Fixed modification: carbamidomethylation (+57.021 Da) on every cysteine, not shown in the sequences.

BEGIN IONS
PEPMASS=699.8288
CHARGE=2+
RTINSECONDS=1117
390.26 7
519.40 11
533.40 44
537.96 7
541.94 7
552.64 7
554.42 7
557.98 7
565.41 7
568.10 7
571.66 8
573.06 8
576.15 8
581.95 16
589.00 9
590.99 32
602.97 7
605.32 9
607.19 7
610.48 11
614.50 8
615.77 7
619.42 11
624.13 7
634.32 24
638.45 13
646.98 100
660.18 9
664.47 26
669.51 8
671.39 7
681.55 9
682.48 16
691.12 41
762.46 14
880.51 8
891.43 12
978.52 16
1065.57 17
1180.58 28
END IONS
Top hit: AFDSSEKDEKSR, almost certain
Formula: C57H91N17O24; Cleavages seen: 9 of 11; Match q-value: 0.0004; Observed mass: 1397.643 Da; Residues whose order the peaks leave open: K10-R12
Peak identities:
390.26 → y3+
519.40 → y4+
634.32 → y5+
762.46 → y6+
891.43 → y7+
978.52 → y8+
1065.57 → y9+
533.40 → y9++
1180.58 → y10+
590.99 → y10++
664.47 → y11++
880.51 → b8+
581.95 → y10-H2O++
691.12 → precursor-H2O++

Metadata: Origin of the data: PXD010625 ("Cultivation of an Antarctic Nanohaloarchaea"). Sample conditions: run type: fraction series; organism: Candidatus Nanohaloarchaeum antarcticus with Halorubrum lacusprofundi (enrichment co-culture); material: cells (whole cell protein extract); extract: SDS-PAGE gel slice, in-gel trypsin digest; fraction: gel slice below 52 kDa. The enzyme used for digestion was trypsin. Analysis was carried out on Orbitrap Fusion Lumos. Expect fragment mass errors of up to 0.5 m/z.